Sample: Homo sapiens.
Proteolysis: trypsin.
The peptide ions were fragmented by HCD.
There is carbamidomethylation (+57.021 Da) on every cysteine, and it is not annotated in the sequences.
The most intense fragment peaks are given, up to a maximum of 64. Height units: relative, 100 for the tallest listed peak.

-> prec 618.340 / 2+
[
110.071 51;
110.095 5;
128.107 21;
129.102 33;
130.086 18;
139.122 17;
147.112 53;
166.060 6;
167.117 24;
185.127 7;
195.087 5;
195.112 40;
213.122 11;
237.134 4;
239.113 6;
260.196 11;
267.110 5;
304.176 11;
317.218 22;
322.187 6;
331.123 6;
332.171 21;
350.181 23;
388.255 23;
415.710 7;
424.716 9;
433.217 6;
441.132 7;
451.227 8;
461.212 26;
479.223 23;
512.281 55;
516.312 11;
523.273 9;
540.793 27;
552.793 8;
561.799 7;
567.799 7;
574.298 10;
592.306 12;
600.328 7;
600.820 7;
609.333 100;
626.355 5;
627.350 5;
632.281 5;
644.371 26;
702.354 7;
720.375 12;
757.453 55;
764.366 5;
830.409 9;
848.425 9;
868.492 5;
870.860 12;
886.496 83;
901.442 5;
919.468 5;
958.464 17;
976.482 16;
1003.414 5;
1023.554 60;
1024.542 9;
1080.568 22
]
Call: (+42.01)-LGHELQQAGLK, 99%
Modifications: acetylation on the N-terminus
Monoisotopic mass: 1234.6670 Da
Intensity explained: 84%
Source protein: Nuclear mitotic apparatus protein 1 (NUMA1, Q14980)
Precursor neutral mass: 1234.665 Da
Residues the ladder does not order: none
Peak annotations:
[
110.071 51 [immonium H];
110.095 5 [?];
128.107 21 [a(1)];
129.102 33 [y(1)-H2O];
130.086 18 [y(1)-NH3];
139.122 17 [?];
147.112 53 [y(1)];
166.060 6 [?];
167.117 24 [?];
185.127 7 [a(2)];
195.087 5 [int. GH];
195.112 40 [b(2)-H2O];
213.122 11 [b(2)];
237.134 4 [?];
239.113 6 [int. HE-CO];
260.196 11 [y(2)];
267.110 5 [int. HE];
304.176 11 [?];
317.218 22 [y(3)];
322.187 6 [a(3)];
331.123 6 [?];
332.171 21 [b(3)-H2O];
350.181 23 [b(3)];
388.255 23 [y(4)];
415.710 7 [b(7)-H2O²⁺];
424.716 9 [b(7)²⁺];
433.217 6 [?];
441.132 7 [?];
451.227 8 [b(8)-H2O²⁺];
461.212 26 [b(4)-H2O];
479.223 23 [b(4)];
512.281 55 [y(9)²⁺];
516.312 11 [y(5)];
523.273 9 [?];
540.793 27 [y(10)²⁺];
552.793 8 [?];
561.799 7 [?];
567.799 7 [?];
574.298 10 [b(5)-H2O];
592.306 12 [b(5)];
600.328 7 [?];
600.820 7 [?];
609.333 100 [p-H2O²⁺];
626.355 5 [?];
627.350 5 [y(6)-NH3];
632.281 5 [?];
644.371 26 [y(6)];
702.354 7 [b(6)-H2O];
720.375 12 [?];
757.453 55 [y(7)];
764.366 5 [?];
830.409 9 [b(7)-H2O];
848.425 9 [b(7)];
868.492 5 [y(8)-H2O];
870.860 12 [?];
886.496 83 [y(8)];
901.442 5 [b(8)-H2O];
919.468 5 [b(8)];
958.464 17 [b(9)-H2O];
976.482 16 [b(9)];
1003.414 5 [?];
1023.554 60 [y(9)];
1024.542 9 [?];
1080.568 22 [y(10)]
]